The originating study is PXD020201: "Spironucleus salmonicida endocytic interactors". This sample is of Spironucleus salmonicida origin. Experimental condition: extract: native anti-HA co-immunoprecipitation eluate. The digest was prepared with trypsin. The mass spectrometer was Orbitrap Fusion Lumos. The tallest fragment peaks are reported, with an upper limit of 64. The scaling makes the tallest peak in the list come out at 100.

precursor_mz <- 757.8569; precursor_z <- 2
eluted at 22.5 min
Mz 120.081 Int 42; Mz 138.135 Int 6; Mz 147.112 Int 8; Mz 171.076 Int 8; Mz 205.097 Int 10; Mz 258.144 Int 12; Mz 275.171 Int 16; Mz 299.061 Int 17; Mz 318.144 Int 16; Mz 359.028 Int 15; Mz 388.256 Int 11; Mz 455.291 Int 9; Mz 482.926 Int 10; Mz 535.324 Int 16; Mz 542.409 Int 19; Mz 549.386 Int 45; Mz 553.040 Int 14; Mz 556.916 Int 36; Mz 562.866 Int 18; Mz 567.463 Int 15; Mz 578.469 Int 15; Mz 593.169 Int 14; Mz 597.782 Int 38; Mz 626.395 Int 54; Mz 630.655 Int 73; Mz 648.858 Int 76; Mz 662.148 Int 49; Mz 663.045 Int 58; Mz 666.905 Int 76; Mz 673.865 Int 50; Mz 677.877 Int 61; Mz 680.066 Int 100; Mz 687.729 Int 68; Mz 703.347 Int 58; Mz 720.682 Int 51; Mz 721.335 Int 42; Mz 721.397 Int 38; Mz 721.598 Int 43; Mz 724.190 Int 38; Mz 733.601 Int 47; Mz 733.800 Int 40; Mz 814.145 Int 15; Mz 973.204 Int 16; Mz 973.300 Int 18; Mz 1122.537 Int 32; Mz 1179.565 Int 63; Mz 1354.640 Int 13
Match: STFGSDQEQFIQK
Probability: 90%
Mods: none
Molecular formula: C66H99N17O24
Precursor mass error: -3.7 ppm
Bonds covered: 6 of 12
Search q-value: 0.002
Protein's organism: Spironucleus salmonicida
Precursor neutral mass: 1513.699 Da
Identified fragments: 120.081 -> imm F; 147.112 -> y1+; 171.076 -> b2-H2O+; 258.144 -> y2-NH3+; 275.171 -> y2+; 318.144 -> b3-H2O+; 388.256 -> y3+; 535.324 -> y4+; 1122.537 -> y9+; 1179.565 -> y10+